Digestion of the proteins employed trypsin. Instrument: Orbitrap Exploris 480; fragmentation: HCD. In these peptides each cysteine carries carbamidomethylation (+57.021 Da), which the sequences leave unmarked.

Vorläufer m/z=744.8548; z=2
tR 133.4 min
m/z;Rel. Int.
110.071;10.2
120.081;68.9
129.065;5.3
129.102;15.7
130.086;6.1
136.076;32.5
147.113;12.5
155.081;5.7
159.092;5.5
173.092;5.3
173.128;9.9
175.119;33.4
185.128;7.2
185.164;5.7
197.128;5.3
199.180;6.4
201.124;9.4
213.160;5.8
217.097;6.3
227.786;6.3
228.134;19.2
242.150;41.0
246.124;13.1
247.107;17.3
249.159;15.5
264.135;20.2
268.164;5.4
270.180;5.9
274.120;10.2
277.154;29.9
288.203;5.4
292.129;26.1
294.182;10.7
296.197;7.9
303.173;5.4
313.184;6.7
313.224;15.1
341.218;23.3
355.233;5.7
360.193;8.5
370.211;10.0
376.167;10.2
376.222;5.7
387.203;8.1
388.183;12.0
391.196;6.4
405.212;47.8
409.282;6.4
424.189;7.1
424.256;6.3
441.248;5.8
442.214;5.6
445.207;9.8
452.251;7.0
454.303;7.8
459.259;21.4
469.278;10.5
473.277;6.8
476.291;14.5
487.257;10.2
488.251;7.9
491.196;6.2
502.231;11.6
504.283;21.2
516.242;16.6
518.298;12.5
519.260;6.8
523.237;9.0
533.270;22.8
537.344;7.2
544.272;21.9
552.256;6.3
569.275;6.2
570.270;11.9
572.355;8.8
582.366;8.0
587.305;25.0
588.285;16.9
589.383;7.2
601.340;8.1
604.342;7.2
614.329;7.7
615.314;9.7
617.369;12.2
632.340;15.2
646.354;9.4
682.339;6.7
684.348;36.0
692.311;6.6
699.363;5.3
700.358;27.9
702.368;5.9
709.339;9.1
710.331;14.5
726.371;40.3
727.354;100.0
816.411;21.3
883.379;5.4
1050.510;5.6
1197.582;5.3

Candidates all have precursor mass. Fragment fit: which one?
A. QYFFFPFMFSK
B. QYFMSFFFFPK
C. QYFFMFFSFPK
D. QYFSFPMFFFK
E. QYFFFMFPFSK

D, peptide QYFSFPMFFFK. b and y ion matches: 4 for A, 4 for B, 4 for C, 7 for D and 4 for E.

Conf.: firm
Marked peaks: immonium F at 120.08; immonium Y at 136.08; y2-NH3 at 277.15; b2 at 292.13; y6 at 816.41; a2 at 264.14; y1-H2O at 129.10; y1 at 147.11; y2 at 294.18; b2-H2O at 274.12; y1-NH3 at 130.09; y3 at 441.25; y8 at 1050.51; b7-H2O at 883.38; y9 at 1197.58